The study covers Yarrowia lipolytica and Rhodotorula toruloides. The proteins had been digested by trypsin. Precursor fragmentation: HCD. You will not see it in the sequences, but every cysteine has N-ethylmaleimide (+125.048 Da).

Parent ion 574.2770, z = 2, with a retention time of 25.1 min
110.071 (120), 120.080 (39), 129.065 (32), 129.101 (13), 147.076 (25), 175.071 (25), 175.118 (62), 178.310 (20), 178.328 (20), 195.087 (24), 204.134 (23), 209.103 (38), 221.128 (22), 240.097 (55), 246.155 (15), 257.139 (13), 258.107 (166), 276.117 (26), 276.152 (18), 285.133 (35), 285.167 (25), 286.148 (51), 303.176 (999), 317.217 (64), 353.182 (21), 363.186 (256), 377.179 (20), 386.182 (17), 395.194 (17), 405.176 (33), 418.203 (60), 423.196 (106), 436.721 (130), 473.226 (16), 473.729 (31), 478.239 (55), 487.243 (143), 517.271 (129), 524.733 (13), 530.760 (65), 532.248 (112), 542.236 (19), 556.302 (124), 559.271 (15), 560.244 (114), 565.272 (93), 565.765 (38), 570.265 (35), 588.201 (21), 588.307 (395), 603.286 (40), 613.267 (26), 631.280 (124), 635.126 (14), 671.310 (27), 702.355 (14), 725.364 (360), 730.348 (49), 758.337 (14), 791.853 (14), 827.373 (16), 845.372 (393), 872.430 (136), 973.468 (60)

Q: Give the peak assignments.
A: 303.176 -> y2 | 588.307 -> y5 | 845.372 -> b8 | 725.364 -> y6 | 363.186 -> y6++ | 258.107 -> b3-H2O | 487.243 -> y8++ | 872.430 -> y7 | 436.721 -> y7++ | 517.271 -> y4 | 631.280 -> b6 | 110.071 -> immonium H | 560.244 -> b5 | 532.248 -> a5 | 423.196 -> int. HAVD | 565.272 -> p-H2O++ | 530.760 -> y9++ | 175.118 -> y1 | 418.203 -> y3 | 478.239 -> y8-H2O++ | 286.148 -> y2-NH3 | 730.348 -> b7 | 603.286 -> a6 | 120.080 -> immonium F | 209.103 -> int. HA | 565.765 -> p-NH3++ | 285.133 -> int. FH | 405.176 -> b4-H2O | 613.267 -> b6-H2O | 276.117 -> b3 | 175.071 -> b2 | 147.076 -> a2 | 285.167 -> y2-H2O | 542.236 -> b5-H2O | 386.182 -> int. TFH | 702.355 -> a7 | 257.139 -> int. FH-CO

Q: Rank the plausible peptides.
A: SSTFHAVDQR [0.99]

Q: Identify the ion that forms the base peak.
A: Assignment for m/z 303.176: y2, i.e. the last 2 residues (QR), charge 1+.

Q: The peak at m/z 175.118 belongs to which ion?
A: The annotation at m/z 175.118 is y1, which stands for the last residue (R), charge 1+.

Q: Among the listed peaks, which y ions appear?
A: y1, y2, y3, y4, y5, y6, y7, y8 and y9.